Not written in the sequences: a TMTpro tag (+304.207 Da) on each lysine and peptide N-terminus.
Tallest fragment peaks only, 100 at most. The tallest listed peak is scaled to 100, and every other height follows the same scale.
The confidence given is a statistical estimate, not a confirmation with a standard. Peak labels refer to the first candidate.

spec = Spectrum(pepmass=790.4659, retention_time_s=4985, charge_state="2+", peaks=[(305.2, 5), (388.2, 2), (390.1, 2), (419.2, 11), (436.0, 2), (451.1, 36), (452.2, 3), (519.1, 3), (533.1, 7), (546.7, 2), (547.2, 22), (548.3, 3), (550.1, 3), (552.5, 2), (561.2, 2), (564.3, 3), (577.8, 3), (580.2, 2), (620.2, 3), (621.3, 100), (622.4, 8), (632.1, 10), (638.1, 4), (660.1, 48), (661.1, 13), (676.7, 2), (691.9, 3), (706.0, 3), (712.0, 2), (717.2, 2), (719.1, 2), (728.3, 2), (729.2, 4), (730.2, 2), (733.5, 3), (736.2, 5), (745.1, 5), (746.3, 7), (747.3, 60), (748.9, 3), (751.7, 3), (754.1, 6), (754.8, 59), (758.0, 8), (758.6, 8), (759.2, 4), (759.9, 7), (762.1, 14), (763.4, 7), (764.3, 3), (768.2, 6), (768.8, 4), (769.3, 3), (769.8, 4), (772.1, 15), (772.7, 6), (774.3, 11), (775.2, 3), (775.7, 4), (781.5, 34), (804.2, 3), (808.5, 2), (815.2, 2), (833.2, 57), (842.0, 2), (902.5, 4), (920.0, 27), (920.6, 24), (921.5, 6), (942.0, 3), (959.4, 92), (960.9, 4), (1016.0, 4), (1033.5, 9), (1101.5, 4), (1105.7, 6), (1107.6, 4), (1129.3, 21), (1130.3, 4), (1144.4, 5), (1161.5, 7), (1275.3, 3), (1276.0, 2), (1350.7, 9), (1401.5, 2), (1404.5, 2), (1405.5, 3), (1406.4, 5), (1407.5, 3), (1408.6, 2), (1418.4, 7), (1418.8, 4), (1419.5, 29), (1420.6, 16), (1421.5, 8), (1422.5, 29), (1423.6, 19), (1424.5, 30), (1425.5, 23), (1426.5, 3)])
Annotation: 419.2 (b1); 451.1 (y1); 452.2 (y1 isotope); 519.1 (a2); 547.2 (b2); 548.3 (b2 isotope); 564.3 (y2); 621.3 (y3); 622.4 (y3 isotope); 632.1 (a3); 660.1 (b3); 661.1 (b3 isotope); 736.2 (y4); 747.3 (b4); 781.5 (parent-H2O^2+); 815.2 (y5-H2O); 833.2 (y5); 920.6 (y6); 921.5 (y6 isotope); 959.4 (b6); 1033.5 (y7); 1129.3 (b8); 1130.3 (b8 isotope); 1161.5 (y8)
Best hit: NQISPDGLK 99%
PTMs: only the fixed ones
Chemical formula: C57[13C]14H120N14[15N]4O21
Calculated mass: 1578.9227 Da
Precursor mass error: -3.4 ppm
Explained intensity: 53%
Cleavages seen: 8 of 8
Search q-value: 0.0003
Order not fixed by the main ion series: none

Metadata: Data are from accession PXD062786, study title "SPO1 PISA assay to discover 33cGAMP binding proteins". The sample derives from Bacillus phage SPO1. Conditions of this sample: material: phage-infected cell lysate; extract: soluble protein after heat treatment (PISA); multiplexed conditions: buffer control, 3′3′-cGAMP 200 µM, 3′3′-cGG 200 µM; heat gradient 48–58 °C. The peptides come from proteins digested with trypsin. The measurements used Orbitrap Eclipse as the mass spectrometer and CID for fragmentation. The fragment scans are low resolution (about ±0.5 m/z).